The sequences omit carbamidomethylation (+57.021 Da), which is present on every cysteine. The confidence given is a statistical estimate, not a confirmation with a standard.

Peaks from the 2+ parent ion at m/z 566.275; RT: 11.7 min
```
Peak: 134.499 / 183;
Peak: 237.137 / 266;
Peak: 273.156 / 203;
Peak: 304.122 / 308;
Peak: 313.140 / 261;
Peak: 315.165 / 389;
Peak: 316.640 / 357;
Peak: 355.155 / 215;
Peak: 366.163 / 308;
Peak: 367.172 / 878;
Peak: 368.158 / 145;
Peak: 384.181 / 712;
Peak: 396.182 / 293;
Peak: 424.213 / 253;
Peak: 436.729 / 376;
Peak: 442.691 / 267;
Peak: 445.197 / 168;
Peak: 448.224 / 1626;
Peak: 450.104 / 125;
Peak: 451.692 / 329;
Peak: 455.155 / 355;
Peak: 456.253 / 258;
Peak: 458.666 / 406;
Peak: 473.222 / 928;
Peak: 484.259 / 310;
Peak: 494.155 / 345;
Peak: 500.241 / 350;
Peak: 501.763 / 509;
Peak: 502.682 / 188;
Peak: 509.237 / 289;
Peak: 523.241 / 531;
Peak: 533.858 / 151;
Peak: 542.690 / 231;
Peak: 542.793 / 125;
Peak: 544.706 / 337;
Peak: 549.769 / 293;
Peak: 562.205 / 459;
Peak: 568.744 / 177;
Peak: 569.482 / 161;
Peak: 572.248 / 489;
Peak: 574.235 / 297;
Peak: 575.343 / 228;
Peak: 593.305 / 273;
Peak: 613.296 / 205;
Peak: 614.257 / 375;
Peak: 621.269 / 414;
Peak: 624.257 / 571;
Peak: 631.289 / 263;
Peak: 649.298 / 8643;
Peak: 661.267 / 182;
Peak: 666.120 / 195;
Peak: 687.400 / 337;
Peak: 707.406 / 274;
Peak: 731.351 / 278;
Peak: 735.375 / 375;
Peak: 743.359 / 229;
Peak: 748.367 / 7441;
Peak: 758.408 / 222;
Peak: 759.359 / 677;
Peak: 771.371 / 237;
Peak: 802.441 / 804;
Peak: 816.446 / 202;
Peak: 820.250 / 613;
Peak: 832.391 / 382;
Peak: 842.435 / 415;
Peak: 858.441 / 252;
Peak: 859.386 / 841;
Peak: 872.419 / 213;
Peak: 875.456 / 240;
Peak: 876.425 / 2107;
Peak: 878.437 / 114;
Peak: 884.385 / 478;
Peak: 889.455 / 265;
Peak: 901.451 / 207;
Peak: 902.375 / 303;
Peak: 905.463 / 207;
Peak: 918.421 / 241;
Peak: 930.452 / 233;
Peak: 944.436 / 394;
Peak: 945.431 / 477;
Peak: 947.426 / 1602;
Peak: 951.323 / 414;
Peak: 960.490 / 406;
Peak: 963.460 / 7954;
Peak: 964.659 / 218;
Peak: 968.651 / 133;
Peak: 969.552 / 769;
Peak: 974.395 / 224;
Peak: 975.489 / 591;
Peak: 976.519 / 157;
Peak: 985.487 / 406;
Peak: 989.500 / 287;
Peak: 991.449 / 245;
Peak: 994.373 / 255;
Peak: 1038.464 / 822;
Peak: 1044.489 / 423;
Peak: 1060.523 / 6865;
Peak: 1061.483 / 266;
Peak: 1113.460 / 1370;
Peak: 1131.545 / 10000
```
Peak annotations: 448.22 = y3, 649.30 = y5, 748.37 = y6, 876.43 = y7, 963.46 = y8, 1060.52 = y9, 384.18 = b4, 771.37 = b8, 631.29 = y5-H2O, 316.64 = y5-NH3++, 731.35 = y6-NH3, 859.39 = y7-NH3, 945.43 = y8-H2O, 473.22 = y8-H2O++, 743.36 = a8, 1131.55 = prec, 315.17 = internal SQV
Top hit: APSQVSNSWR
Certainty: 99%
Mods: none
Elemental formula: C48H74N16O16
Calculated monoisotopic mass: 1130.5469 Da
Bonds covered: 7 of 9
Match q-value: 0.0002
From protein: Myosin class II heavy chain (PDIGIT_LOCUS928, A0A9W4U591)
Position in protein: 816-825
Species: Periconia digitata

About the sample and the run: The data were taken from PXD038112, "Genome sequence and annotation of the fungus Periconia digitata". Taxon: Periconia digitata. Sample conditions: strain: Y3 (CNCM I-4278); material: mycelium. Digest: trypsin. Instrument: timsTOF Pro.